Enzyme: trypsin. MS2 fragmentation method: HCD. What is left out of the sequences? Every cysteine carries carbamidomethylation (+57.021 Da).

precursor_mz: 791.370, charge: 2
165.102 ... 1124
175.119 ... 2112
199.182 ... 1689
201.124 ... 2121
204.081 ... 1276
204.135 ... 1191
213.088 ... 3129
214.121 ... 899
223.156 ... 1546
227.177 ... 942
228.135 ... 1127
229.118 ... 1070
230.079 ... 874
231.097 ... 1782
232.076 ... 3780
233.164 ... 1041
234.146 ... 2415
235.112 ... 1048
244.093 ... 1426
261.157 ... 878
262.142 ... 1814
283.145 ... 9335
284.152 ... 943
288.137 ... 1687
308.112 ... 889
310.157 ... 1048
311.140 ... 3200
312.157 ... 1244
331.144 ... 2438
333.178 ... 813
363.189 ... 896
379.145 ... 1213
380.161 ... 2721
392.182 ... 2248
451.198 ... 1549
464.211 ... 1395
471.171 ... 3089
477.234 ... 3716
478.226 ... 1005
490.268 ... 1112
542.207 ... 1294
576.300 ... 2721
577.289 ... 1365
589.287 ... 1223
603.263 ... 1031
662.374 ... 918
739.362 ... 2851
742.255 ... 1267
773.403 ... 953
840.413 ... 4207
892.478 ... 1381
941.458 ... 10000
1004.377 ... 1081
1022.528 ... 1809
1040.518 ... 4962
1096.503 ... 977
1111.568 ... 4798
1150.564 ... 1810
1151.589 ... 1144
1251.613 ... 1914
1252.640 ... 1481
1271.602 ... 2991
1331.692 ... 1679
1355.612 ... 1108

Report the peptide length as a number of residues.
It contains 13 residues.

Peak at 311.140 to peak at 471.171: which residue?
The observed gap, 160.031, agrees with the residue mass of cysteine (C) with carbamidomethylation, 160.031.

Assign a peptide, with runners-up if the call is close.
YFCAVTTYVNESK
Est. probability: 99%

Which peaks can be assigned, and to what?
234.146: y2; 363.189: y3; 477.234: y4; 576.300: y5; 739.362: y6; 840.413: y7; 941.458: y8; 1111.568: y10; 1271.602: y11; 311.140: b2; 471.171: b3; 542.207: b4; 1022.528: y9-H2O; 283.145: a2; 201.124: internal VT; 204.081: internal CA-CO; 214.121: internal VN; 232.076: internal CA; 244.093: internal NE; 331.144: internal CAV; 379.145: internal FCA

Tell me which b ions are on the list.
b2, b3 and b4.